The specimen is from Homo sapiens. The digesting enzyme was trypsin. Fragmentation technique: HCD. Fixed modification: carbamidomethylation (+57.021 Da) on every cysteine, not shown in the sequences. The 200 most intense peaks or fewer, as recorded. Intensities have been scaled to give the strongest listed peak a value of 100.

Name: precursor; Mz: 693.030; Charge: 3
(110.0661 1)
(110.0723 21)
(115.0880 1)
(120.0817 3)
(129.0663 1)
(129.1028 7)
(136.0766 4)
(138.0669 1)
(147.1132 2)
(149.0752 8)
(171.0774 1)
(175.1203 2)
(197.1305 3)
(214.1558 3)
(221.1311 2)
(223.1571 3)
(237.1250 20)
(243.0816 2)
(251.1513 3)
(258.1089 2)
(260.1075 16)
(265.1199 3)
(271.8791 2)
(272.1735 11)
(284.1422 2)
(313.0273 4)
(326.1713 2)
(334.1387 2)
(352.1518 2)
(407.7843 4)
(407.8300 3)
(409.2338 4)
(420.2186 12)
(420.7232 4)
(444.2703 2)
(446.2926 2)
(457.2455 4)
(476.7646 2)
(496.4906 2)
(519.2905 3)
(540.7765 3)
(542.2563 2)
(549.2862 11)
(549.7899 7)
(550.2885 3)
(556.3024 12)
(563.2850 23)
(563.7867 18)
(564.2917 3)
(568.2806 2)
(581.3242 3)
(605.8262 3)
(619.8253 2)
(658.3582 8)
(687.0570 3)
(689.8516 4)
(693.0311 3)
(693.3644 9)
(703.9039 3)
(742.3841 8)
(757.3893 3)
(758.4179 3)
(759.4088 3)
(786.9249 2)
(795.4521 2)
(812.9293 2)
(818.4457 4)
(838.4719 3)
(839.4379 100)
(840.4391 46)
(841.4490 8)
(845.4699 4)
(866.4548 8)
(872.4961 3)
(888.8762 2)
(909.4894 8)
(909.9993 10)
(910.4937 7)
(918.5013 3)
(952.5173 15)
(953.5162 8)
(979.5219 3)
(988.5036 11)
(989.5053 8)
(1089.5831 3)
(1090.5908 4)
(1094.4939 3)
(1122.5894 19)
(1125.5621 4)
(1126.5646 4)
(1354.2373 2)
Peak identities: 175.12 y_1 +R | 272.17 y_2 +P | 409.23 y_3 +H | 556.30 y_4 +F | 742.38 y_5 +W | 839.44 y_6 +P | 420.22 y_6^2 | 952.52 y_7 +L | 476.76 y_7^2 | 1089.58 y_8 +H | 909.49 y_15^2 | 260.11 b_2 +MQ | 988.50 b_9 | 1125.56 b_10 +H | 563.29 b_10^2 | 619.83 b_11^2 +L | 758.42 y_12-17^2 | 243.08 b_2-17 | 693.03 precursor^3 | 223.16 internal LH-28 | 251.15 internal LH | 258.11 internal QE | 284.14 internal PW | 444.27 internal KMAL | 110.07 H immonium | 120.08 F immonium | 420.72 y_6^2+i | 563.79 b_10^2+i | 564.29 b_10^2+2i | 840.44 y_6+i | 841.45 y_6+2i | 910.00 y_15^2+i | 910.49 y_15^2+2i | 953.52 y_7+i | 989.51 b_9+i | 1090.59 y_8+i | 1126.56 b_10+i
Rank 1: MQEGVKMALHLPWFHPR [near certain]
Explained intensity: 65%; Cleavages seen: 9 of 16; Protein match: CUB domain-containing protein 1 (CDCP1, Q9H5V8); Observed mass: 2076.068 Da; Order taken from the database: M1-Q2, E3-L9